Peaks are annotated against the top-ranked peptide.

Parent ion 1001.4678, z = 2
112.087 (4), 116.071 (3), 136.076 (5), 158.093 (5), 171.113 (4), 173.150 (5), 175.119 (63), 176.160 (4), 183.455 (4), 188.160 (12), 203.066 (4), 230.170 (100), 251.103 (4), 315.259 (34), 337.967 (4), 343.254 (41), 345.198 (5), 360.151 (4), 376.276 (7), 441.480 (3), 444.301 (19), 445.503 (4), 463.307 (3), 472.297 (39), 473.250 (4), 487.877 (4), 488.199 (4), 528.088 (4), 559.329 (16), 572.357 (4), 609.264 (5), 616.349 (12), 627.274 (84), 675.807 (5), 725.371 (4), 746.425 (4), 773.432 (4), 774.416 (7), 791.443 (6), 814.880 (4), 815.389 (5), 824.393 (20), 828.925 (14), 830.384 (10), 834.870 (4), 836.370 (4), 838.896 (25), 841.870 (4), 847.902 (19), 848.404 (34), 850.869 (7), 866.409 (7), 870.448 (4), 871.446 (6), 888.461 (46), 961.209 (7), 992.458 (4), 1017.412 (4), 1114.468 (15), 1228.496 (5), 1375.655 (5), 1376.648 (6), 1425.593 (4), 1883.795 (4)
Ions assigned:
| m/z | ion |
|---|---|
| 175.119 | y1 +R |
| 627.274 | y5 |
| 1017.412 | y9 |
| 1114.468 | y10 +P |
| 343.254 | b1 +[TMT6plex]-L |
| 472.297 | b2 +E |
| 559.329 | b3 +S |
| 616.349 | b4 +G |
| 774.416 | b6 +GT |
| 888.461 | b7 +N |
| 1375.655 | b12 |
| 158.093 | y1-NH3 |
| 360.151 | y3-NH3 |
| 609.264 | y5-H2O |
| 1425.593 | y14-H2O |
| 870.448 | b7-H2O |
| 315.259 | a1 |
| 444.301 | a2 |
| 746.425 | a6 |
| 992.458 | precursor-H2O^2+ |
| 203.066 | int SD |
| 251.103 | int SY |
| 488.199 | int PTSSD |
| 112.087 | imm. R-NH3 |
| 136.076 | imm. Y |
| 230.170 | whole tag |
| 1376.648 | b12 isotope |
Best match: [TMT6plex]-LESGGTNPTSSDSYSDR
Estimated confidence: very high, 99%
PTMs: a TMT 6/10/11-plex tag on the N-terminus
Precursor error: +4.2 ppm
Bonds covered: 9 of 16
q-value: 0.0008
Protein match: Protein phosphatase 1 regulatory subunit 12B (Ppp1r12b, Q8BG95)
Residues: 831-847
Stretches of unproven order: G5-T6, T9-D12, S13-D16

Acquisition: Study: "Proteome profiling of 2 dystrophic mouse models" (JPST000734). Source species: Mus musculus. Sample details: strain: C57BL/6 background; material: tibialis anterior muscle; health: mixed: healthy and Duchenne muscular dystrophy models; time: 80 weeks of age; multiplexed genotypes: wild type, mdx, mdx52 (3 mice each); fraction: IEF fraction 13. The proteins had been digested by trypsin. These are HCD spectra acquired on Q Exactive.